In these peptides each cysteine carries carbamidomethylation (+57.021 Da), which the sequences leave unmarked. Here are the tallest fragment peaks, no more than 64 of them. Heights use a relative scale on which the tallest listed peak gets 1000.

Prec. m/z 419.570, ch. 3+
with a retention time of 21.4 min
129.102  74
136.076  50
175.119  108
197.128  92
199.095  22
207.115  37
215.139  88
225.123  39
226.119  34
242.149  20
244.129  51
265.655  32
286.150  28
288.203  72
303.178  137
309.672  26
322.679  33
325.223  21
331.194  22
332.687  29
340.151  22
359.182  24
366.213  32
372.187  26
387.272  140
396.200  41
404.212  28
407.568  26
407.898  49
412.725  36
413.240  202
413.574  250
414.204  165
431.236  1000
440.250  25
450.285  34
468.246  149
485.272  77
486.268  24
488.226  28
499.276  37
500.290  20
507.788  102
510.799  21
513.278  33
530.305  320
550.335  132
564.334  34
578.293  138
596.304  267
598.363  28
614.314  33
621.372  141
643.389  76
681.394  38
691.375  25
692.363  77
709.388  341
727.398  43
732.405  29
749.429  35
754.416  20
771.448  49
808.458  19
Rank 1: ELDKQLVQQR - near certain, 99%
Formula: C53H93N17O18
Monoisotopic mass: 1255.6884 Da
Intensity explained: 58%
Bond coverage: 8 of 9
Observed mass: 1255.688 Da
Stretches of unproven order: D3-K4
What each peak is: 175.119 = y1, 215.139 = a2, 225.123 = b2-H2O, 242.149 = int(QL), 244.129 = int(DK), 265.655 = y4^2, 286.150 = y2-NH3, 303.178 = y2, 340.151 = b3-H2O, 372.187 = int(DKQ), 431.236 = y3, 468.246 = b4-H2O, 485.272 = int(LDKQ), 499.276 = y8-NH3^2, 507.788 = y8^2, 513.278 = y4-NH3, 530.305 = y4, 564.334 = y9^2, 596.304 = b5-H2O, 614.314 = b5, 643.389 = y5, 709.388 = b6-H2O, 727.398 = b6, 754.416 = y6-NH3, 771.448 = y6, 808.458 = b7-H2O

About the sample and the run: The sample: run type: standard. How were the ions fragmented? By HCD. Material: synthetic peptides.